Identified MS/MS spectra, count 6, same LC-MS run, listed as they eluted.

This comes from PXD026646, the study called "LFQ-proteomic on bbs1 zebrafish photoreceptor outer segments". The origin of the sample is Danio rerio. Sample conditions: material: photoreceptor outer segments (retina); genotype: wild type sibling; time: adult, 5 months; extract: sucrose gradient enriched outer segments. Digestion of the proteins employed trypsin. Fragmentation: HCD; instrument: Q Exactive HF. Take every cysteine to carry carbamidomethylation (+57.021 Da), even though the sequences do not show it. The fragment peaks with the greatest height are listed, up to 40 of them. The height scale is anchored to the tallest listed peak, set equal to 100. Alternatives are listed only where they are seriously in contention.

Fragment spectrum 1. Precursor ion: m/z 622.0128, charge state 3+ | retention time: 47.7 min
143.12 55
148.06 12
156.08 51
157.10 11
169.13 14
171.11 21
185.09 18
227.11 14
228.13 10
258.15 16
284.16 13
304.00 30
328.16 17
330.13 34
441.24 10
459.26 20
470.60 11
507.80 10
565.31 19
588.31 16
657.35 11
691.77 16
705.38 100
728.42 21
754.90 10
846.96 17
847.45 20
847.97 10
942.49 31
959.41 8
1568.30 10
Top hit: AVSPVPELKPTSPTPQSK as its M+1 isotope - 90%
Monoisotopic mass: 1862.0149 Da; Source protein: Si:dkeyp-77h1.4 (si:dkeyp-77h1.4, A0ACD6B6G4); Residues the ladder does not order: A1-V2, P4-V5, P6-K9, P10-S12, P13-T14, P15-K18
Fragment ions:
705.38 y13^2
143.12 a2
942.49 y9
171.11 b2
847.45 y16^2 13C
459.26 y4
185.09 SP internal
846.96 y16^2
258.15 b3
284.16 VSP internal
657.35 y6
157.10 SP-CO internal
441.24 y4-H2O

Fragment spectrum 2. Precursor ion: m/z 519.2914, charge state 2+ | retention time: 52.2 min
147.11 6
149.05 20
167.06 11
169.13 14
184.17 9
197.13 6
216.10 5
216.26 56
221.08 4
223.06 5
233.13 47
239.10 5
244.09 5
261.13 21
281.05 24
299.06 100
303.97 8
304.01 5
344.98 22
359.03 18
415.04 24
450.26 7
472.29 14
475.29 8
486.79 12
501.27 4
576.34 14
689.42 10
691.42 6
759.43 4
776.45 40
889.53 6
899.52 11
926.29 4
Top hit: M[Oxidation]LSLTSQLK as its M+1 isotope - 99%
Monoisotopic mass: 1035.5634 Da; Source protein: Solute carrier family 12 member 5 isoform X1 (slc12a5a, A0AC58JWE2); Residues the ladder does not order: S6-L8
Fragment ions:
233.13 a2
776.45 y7
261.13 b2
576.34 y5
486.79 p-CH4SO^2
689.42 y6
475.29 y4
197.13 b2-CH4SO
147.11 y1
889.53 y8
759.43 y7-NH3

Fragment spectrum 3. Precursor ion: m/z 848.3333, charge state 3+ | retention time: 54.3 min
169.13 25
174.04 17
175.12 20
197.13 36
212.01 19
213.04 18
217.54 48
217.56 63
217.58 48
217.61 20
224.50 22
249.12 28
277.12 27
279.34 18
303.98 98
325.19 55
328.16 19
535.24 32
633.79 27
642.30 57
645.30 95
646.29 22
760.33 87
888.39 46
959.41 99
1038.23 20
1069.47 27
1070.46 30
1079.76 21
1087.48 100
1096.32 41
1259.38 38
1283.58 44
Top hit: FEEDDDDDDYPVQAQDGSYYR as its M+1 isotope - 90%
Monoisotopic mass: 2540.9728 Da; Source protein: Synaptic vesicle glycoprotein 2A (sv2a, E7F6Z2); Residues the ladder does not order: F1-E2, E3-D9, P11-V12, G17-Y20
Fragment ions:
1087.48 y9
959.41 y8
645.30 y5
760.33 y6
642.30 y11^2
325.19 PVQ internal
888.39 y7
1283.58 y11
1096.32 b9
1259.38 b10
197.13 PV internal
535.24 y9-H2O^2
1070.46 y9-NH3
249.12 a2
1069.47 y9-H2O
633.79 y11-NH3^2
277.12 b2
169.13 PV-CO internal
175.12 y1
328.16 QAQ internal

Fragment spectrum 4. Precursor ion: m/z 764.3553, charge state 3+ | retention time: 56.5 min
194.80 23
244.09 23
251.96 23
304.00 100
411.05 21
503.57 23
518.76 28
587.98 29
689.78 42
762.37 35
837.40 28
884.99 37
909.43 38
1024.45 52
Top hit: LSEQHLEQATEDFEQEGTAK as its M+1 isotope - 90%
Monoisotopic mass: 2289.0397 Da; Source protein: DmX-like protein 2 (dmxl2, U5U756); Residues the ladder does not order: L1-E7, Q8-A9, T10-E11, E14-K20
Fragment ions:
1024.45 y9
909.43 y8
762.37 y7
837.40 b7
518.76 b9^2

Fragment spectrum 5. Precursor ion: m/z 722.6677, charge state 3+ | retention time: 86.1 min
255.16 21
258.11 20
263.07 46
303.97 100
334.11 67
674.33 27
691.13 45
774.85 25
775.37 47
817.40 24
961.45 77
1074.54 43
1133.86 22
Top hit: M[Oxidation]DAVVEDSDLLWTDFHQK as its M+1 isotope - 90%
Monoisotopic mass: 2163.9783 Da; Source protein: Myc box-dependent-interacting protein 1 (bin1a, A0A8M3B2G2); Residues the ladder does not order: M1-D2, V4-L10, D14-K18
Fragment ions:
961.45 y7
334.11 b3
775.37 y6
263.07 b2
1074.54 y8
674.33 y5

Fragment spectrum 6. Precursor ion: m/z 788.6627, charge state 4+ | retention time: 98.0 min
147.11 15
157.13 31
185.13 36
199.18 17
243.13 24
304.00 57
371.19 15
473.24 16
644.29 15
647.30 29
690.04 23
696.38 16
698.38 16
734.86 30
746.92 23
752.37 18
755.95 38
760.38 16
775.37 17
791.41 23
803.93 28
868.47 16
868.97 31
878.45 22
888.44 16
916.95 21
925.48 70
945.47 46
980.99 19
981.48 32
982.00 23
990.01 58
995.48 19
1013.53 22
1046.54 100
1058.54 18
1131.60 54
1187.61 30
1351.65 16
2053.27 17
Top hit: LAEGEFIQGILENEDAIHLIQFEHQKK as its M+2 isotope - 90%
Monoisotopic mass: 3148.6193 Da; Source protein: Recoverin (rcvrn2, Q6PC38); Residues the ladder does not order: L1-A2, E3-G4, E5-F6, D15-K26
Fragment ions:
1046.54 y17^2
925.48 y15^2
990.01 y16^2
1131.60 y19^2
945.47 b9
185.13 b2
981.48 b18-H2O^2
868.97 y14^2 13C
157.13 a2
647.30 b6
803.93 y13^2
243.13 LE internal
916.95 y15-NH3^2
980.99 y16-H2O^2
1058.54 b10
760.38 b7
868.47 y14^2
888.44 b8
371.19 b4
147.11 y1